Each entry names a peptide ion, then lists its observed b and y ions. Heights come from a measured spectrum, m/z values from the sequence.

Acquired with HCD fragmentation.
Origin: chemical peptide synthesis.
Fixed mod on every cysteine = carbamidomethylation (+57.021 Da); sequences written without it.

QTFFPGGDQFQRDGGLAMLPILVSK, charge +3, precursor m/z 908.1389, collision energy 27
[
147.11; I=0.018 "y1"
230.11; I=0.182 "b2"
234.14; I=0.073 "y2"
333.21; I=0.025 "y3"
377.18; I=0.169 "b3"
446.30; I=0.042 "y4"
524.25; I=0.082 "b4"
656.43; I=0.116 "y6"
705.33; I=0.021 "b12^2"
735.43; I=0.019 "y14^2"
769.52; I=0.027 "y7"
872.99; I=0.029 "y16^2"
900.56; I=0.041 "y8"
937.02; I=0.049 "y17^2"
971.60; I=0.043 "y9"
1023.05; I=0.042 "y19^2"
1051.56; I=0.089 "y20^2"
1100.08; I=1.000 "y21^2"
1173.62; I=0.156 "y22^2"
1198.72; I=0.020 "y12"
1247.15; I=0.125 "y23^2"
1297.68; I=0.024 "y24^2"
]

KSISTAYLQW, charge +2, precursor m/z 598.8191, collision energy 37
[
205.10; I=0.711 "y1"
216.13; I=0.035 "b2"
329.22; I=0.110 "b3"
333.16; I=0.123 "y2"
416.25; I=0.063 "b4"
517.30; I=0.097 "b5"
588.34; I=0.651 "b6"
680.34; I=0.044 "y5"
751.40; I=1.000 "b7"
864.48; I=0.270 "b8"
992.54; I=0.093 "b9"
]

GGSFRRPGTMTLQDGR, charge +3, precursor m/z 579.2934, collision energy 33
[
115.05; I=0.009 "b2"
175.12; I=0.075 "y1"
202.08; I=0.015 "b3"
232.14; I=0.694 "y2"
238.12; I=0.008 "y4^2"
331.18; I=0.043 "b6^2"
347.17; I=0.045 "y3"
408.22; I=0.010 "b8^2"
458.74; I=0.015 "b9^2"
475.23; I=0.076 "y4"
505.25; I=0.008 "b5"
524.26; I=0.022 "b10^2"
538.26; I=0.012 "y10^2"
574.79; I=0.040 "b11^2"
588.31; I=0.072 "y5"
616.31; I=0.036 "y11^2"
631.33; I=0.043 "b12^2"
661.35; I=0.010 "b6"
689.36; I=0.098 "y6"
695.36; I=0.074 "b13^2"
752.87; I=1.000 "b14^2"
781.38; I=0.055 "b15^2"
820.40; I=0.039 "y7"
921.45; I=0.010 "y8"
978.47; I=0.008 "y9"
1075.52; I=0.026 "y10"
]

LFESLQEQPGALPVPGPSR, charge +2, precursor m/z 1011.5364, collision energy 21
[
175.12; I=0.046 "y1"
261.16; I=0.032 "b2"
513.28; I=1.000 "y5"
590.32; I=0.063 "b5"
709.40; I=0.509 "y7"
718.38; I=0.066 "b6"
822.48; I=0.162 "y8"
847.42; I=0.179 "b7"
881.46; I=0.057 "y17^2"
975.48; I=0.462 "b8"
1047.59; I=0.811 "y11"
1175.65; I=0.156 "y12"
1200.59; I=0.125 "b11"
1304.70; I=0.161 "y13"
1313.67; I=0.250 "b12"
1432.75; I=0.081 "y14"
1509.79; I=0.300 "b14"
]

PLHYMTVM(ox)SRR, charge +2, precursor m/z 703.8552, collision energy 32
[
175.12; I=1.000 "y1"
348.20; I=0.487 "b3"
511.27; I=0.102 "b4"
598.79; I=0.510 "y9^2"
616.80; I=0.103 "b10^2"
655.33; I=0.120 "y10^2"
664.36; I=0.095 "y5"
743.35; I=0.143 "b6"
765.40; I=0.101 "y6"
896.44; I=0.111 "y7"
1059.51; I=0.139 "y8"
]

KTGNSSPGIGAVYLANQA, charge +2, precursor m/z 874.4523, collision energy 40
[
218.11; I=0.373 "y2"
230.15; I=0.074 "b2"
332.16; I=0.259 "y3"
401.21; I=0.143 "b4"
403.19; I=0.050 "y4"
450.23; I=0.270 "b10^2"
485.75; I=0.257 "b11^2"
488.25; I=0.182 "b5"
516.28; I=0.047 "y5"
535.29; I=0.039 "b12^2"
575.28; I=0.357 "b6"
729.35; I=0.213 "b8"
842.44; I=0.319 "b9"
899.46; I=0.322 "b10"
970.50; I=1.000 "b11"
1069.56; I=0.718 "b12"
1232.63; I=0.180 "b13"
]

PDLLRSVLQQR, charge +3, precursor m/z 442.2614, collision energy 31
[
175.12; I=0.044 "y1"
213.09; I=0.060 "b2"
272.66; I=0.012 "y4^2"
298.18; I=0.020 "b5^2"
303.18; I=0.021 "y2"
341.70; I=0.016 "b6^2"
391.23; I=0.019 "b7^2"
431.24; I=0.049 "y3"
443.76; I=0.026 "y7^2"
500.31; I=0.116 "y8^2"
544.32; I=0.049 "y4"
556.85; I=0.420 "y9^2"
614.36; I=1.000 "y10^2"
682.39; I=0.021 "b6"
730.42; I=0.031 "y6"
]

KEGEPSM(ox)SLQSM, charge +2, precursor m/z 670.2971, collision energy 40
[
150.06; I=1.000 "y1"
237.09; I=0.617 "y2"
258.14; I=0.169 "b2"
315.17; I=0.066 "b3"
431.68; I=0.071 "b8^2"
444.21; I=0.377 "b4"
541.26; I=0.073 "b5"
628.29; I=0.194 "b6"
775.33; I=0.103 "b7"
862.36; I=0.176 "b8"
975.45; I=0.082 "b9"
]

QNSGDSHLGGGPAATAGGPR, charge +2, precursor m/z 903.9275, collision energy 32
[
457.25; I=0.078 "y5"
541.29; I=0.052 "y13^2"
558.30; I=0.080 "y6"
609.82; I=0.121 "y14^2"
653.34; I=0.147 "y15^2"
726.28; I=0.098 "b7"
782.88; I=0.150 "y18^2"
797.43; I=0.122 "y9"
839.36; I=0.101 "b8"
839.90; I=0.051 "y19^2"
854.45; I=0.127 "y10"
968.49; I=1.000 "y12"
1081.57; I=0.392 "y13"
1218.63; I=0.113 "y14"
1305.67; I=0.089 "y15"
]

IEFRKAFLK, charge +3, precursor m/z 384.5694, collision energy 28
[
147.11; I=0.523 "y1"
204.14; I=0.067 "y3^2"
260.20; I=0.162 "y2"
455.29; I=0.527 "y7^2"
519.81; I=1.000 "y8^2"
892.50; I=0.199 "b7"
]

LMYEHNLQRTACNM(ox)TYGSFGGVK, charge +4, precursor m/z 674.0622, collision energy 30
[
147.11; I=0.092 "y1"
245.13; I=0.164 "b2"
246.18; I=0.027 "y2"
254.15; I=0.034 "y5^2"
303.20; I=0.053 "y3"
360.22; I=0.111 "y4"
407.71; I=0.039 "y8^2"
408.20; I=0.039 "b3"
506.57; I=0.020 "b12^3"
507.29; I=0.086 "y5"
537.24; I=0.023 "b4"
544.59; I=0.032 "b13^3"
593.30; I=0.026 "b9^2"
593.60; I=0.095 "b14^3"
594.32; I=0.108 "y6"
627.28; I=0.015 "b15^3"
643.82; I=0.036 "b10^2"
651.35; I=1.000 "y7"
673.98; I=0.059 "y18^3"
679.34; I=0.064 "b11^2"
719.67; I=0.021 "y19^3"
759.35; I=0.161 "b12^2"
788.34; I=0.040 "b6"
814.41; I=0.487 "y8"
816.37; I=0.518 "b13^2"
817.04; I=0.044 "y21^3"
889.89; I=0.115 "b14^2"
901.42; I=0.024 "b7"
915.46; I=0.199 "y9"
940.42; I=0.063 "b15^2"
953.45; I=0.021 "y17^2"
]

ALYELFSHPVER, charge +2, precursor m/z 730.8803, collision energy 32
[
175.12; I=0.218 "y1"
185.13; I=0.354 "b2"
304.16; I=0.073 "y2"
348.19; I=0.352 "b3"
362.69; I=0.044 "y6^2"
403.23; I=0.040 "y3"
436.22; I=0.104 "y7^2"
477.23; I=0.378 "b4"
481.24; I=0.002 "b8^2"
492.77; I=0.209 "y8^2"
500.28; I=1.000 "y4"
557.29; I=0.123 "y9^2"
590.32; I=0.074 "b5"
637.34; I=0.453 "y5"
638.82; I=0.319 "y10^2"
643.82; I=0.004 "b11^2"
695.36; I=0.052 "y11^2"
724.37; I=0.793 "y6"
737.39; I=0.024 "b6"
824.42; I=0.015 "b7"
871.44; I=0.977 "y7"
961.48; I=0.025 "b8"
984.53; I=0.532 "y8"
1058.53; I=0.003 "b9"
1113.57; I=0.361 "y9"
1157.60; I=0.009 "b10"
1276.63; I=0.240 "y10"
1286.64; I=0.012 "b11"
1389.72; I=0.004 "y11"
]

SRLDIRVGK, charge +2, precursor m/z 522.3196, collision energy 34
[
147.11; I=0.448 "y1"
204.13; I=0.167 "y2"
244.14; I=0.154 "b2"
303.20; I=0.087 "y3"
357.22; I=0.075 "b3"
371.22; I=0.182 "b6^2"
400.75; I=0.024 "y7^2"
472.25; I=1.000 "b4"
]